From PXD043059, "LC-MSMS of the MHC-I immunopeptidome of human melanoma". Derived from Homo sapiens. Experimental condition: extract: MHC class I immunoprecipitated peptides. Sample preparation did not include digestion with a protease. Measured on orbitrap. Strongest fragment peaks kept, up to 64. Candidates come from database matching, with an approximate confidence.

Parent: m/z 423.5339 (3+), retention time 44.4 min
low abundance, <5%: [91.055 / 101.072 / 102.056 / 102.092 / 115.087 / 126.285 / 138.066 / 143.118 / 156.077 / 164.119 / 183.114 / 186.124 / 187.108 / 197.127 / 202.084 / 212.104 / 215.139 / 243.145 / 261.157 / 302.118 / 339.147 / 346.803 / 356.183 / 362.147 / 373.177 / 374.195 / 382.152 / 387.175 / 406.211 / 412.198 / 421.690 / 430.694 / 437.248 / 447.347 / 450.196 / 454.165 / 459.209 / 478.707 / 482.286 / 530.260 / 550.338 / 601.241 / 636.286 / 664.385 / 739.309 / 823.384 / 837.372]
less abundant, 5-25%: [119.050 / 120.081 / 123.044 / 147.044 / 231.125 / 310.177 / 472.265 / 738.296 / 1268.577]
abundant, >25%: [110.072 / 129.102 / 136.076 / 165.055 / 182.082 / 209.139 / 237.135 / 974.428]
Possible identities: {"HVHFDHSGGLY": 0.99}
PTMs: none
Chemical formula: C58H77N17O16
Explained intensity: 59%
Bonds covered: 8 of 10
Source protein: Acyl-coenzyme A thioesterase MBLAC2 (MBLAC2, Q68D91)
Residues: 83-93
Neutral mass: 1267.580 Da
Peaks accounted for: 110.072 [H immonium] | 120.081 [F immonium] | 136.076 [Y immonium] | 182.082 [y1] | 202.084 [internal SGG] | 209.139 [a2] | 237.135 [b2] | 356.183 [b3-H2O] | 374.195 [b3] | 387.175 [b6++] | 421.690 [b7-H2O++] | 430.694 [b7++] | 450.196 [b8-H2O++] | 459.209 [b8++] | 478.707 [b9-H2O++] | 636.286 [b5] | 974.428 [b9] | 1268.577 [prec]